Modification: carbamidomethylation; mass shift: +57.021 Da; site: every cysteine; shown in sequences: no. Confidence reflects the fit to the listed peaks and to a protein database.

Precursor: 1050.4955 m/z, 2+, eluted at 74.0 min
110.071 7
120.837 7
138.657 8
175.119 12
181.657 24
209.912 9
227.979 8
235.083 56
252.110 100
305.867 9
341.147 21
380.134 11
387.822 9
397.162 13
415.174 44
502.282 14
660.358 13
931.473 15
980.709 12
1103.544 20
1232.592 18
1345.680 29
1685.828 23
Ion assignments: 110.071 (imm(H)); 175.119 (y1); 235.083 (b2-NH3); 252.110 (b2); 341.147 (internal PQD); 397.162 (b3-H2O); 415.174 (b3); 502.282 (y4); 660.358 (y6); 931.473 (y9); 1103.544 (y11); 1232.592 (y12); 1345.680 (y13); 1685.828 (y16)
Peptide call: NHYPQDIEATAAEASPMVR 99%
Mods: none; Chemical formula: C89H138N26O31S; Calculated mass: 2098.9742 Da; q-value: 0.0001; Source protein: Acyl-AMP synthetase (fadD31, I6Y7V6)

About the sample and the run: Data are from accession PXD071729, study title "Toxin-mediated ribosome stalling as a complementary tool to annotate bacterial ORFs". Material from Mycobacterium tuberculosis H37Rv was analysed. Proteins were cut into peptides with trypsin. Note that the instrument was Orbitrap Eclipse.